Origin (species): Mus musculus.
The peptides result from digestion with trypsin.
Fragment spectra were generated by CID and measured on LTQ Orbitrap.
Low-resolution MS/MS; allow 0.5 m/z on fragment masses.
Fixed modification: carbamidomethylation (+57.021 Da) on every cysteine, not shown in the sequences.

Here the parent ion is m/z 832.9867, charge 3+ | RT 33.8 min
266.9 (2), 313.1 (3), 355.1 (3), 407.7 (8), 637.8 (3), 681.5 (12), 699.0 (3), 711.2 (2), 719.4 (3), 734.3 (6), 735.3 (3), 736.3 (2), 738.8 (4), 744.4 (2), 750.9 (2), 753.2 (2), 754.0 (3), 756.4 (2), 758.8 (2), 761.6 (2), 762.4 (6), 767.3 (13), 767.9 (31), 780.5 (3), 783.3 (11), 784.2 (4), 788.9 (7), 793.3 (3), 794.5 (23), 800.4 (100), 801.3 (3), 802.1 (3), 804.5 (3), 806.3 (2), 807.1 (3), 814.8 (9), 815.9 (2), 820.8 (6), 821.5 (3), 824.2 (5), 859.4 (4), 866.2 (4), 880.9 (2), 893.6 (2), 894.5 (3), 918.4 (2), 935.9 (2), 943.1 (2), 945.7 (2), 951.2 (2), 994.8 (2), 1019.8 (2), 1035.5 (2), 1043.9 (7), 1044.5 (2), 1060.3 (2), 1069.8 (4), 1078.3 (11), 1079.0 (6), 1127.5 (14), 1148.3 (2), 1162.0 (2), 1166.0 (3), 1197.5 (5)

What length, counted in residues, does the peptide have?
The peptide has 22 residues.

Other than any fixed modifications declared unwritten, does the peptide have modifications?
Affirmative: phosphorylation on S3 and phosphorylation on S6.

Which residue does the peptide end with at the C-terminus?
R = arginine.

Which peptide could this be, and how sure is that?
- NES(+79.97)SDS(+79.97)ALGDSESEDTGPDIRR - probable
- NES(+79.97)S(+79.97)DSALGDSESEDTGPDIRR - outside chance

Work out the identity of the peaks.
313.1 is b3-98; 637.8 is y11^2+; 681.5 is y12^2+; 738.8 is y13^2+; 753.2 is b7-98; 767.3 is y14^2+; 793.3 is b15-98^2+; 800.4 is parent-98^3+; 814.8 is y15-18^2+ or y7; 824.2 is y15^2+; 859.4 is y16^2+; 866.2 is b8-98; 943.1 is y17^2+; 1043.9 is y19^2+; 1078.3 is y20-98^2+; 1127.5 is y20^2+ or y10-18; 1162.0 is b21^2+

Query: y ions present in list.
y11, y12, y13, y14, y15, y16, y17 and y19.

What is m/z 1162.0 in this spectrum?
You are looking at b21^2+ at m/z 1162.0, which corresponds to the first 21 residues (NESSDSALGDSESEDTGPDIR), charge 2+.

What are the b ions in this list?
b21.